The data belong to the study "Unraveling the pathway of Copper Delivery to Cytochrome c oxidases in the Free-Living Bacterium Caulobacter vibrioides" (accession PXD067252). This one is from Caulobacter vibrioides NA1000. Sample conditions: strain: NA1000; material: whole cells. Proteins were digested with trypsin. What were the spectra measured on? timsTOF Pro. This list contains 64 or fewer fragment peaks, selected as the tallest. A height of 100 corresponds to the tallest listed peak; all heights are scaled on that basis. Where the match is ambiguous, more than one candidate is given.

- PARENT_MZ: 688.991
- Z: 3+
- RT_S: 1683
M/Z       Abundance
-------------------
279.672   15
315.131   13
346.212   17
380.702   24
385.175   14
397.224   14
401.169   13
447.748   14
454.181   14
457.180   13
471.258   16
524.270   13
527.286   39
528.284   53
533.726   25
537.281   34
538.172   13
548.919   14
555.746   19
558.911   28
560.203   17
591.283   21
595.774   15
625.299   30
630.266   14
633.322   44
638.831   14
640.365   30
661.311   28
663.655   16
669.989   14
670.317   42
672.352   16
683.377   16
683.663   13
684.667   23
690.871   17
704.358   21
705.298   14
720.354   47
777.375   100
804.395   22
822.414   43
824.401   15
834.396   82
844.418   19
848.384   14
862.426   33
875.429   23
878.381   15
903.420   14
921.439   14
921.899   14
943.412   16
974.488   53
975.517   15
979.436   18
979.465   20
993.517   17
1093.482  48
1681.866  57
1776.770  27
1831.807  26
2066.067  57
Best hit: VVVNDLGGSMDGSGGSSEAAQK (0.90)
PTMs: none; Molecular formula: C82H137N25O35S; Calculated monoisotopic mass: 2063.9430 Da; Explained intensity: 30%; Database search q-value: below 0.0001; Protein: Short-chain alcohol dehydrogenase (CCNA_02178, A0A0H3C9R0); Protein positions: 35-56; Organism: Caulobacter vibrioides; Observed mass: 2063.951 Da; Residues the ladder does not order: V1-D5, G7-M10, D11-G12, S17-A19, A20-K22
Matched peaks:
- y3 +AQK, 346.212
- y6 +SEA, 633.322
- y7 +S, 720.354
- y8 +G, 777.375
- y9 +G, 834.396
- y10 +S, 921.439
- y12 +DG, 1093.482
- b5, 527.286
- b6 +L, 640.365
- y5-H2O, 528.284
- y10-H2O, 903.420